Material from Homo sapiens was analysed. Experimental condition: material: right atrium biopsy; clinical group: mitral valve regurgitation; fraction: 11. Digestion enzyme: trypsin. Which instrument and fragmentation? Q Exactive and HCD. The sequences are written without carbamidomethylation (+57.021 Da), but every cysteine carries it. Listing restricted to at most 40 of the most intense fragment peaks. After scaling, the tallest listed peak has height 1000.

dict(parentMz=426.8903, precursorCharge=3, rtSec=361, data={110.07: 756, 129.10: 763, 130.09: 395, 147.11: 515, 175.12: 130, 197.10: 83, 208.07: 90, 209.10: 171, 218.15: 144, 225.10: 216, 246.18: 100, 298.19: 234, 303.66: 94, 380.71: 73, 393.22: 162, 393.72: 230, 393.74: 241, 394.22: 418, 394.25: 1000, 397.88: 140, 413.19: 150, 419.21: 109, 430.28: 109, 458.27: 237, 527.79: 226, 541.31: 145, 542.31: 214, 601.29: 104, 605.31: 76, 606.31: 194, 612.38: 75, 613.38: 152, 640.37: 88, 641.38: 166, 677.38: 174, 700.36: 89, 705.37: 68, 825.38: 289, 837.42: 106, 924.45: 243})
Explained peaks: 147.11 [y1] | 218.15 [y2] | 527.79 [y9(2+)] | 397.88 [y10(3+)] | 225.10 [b2] | 825.38 [b7] | 413.19 [b7(2+)] | 924.45 [b8] | 129.10 [y1-H2O] | 130.09 [y1-NH3] | 197.10 [a2] | 110.07 [immonium H]
Hits: {"SHIRTDDVHAK": 0.99}
Modified residues: none
Elemental formula: C53H87N19O18
Protein match: ATP-dependent RNA helicase DDX1 (DDX1, Q92499)
Protein positions: 462-472
Taxon: Homo sapiens
Measured neutral mass: 1277.649 Da
Order taken from the database: I3-D7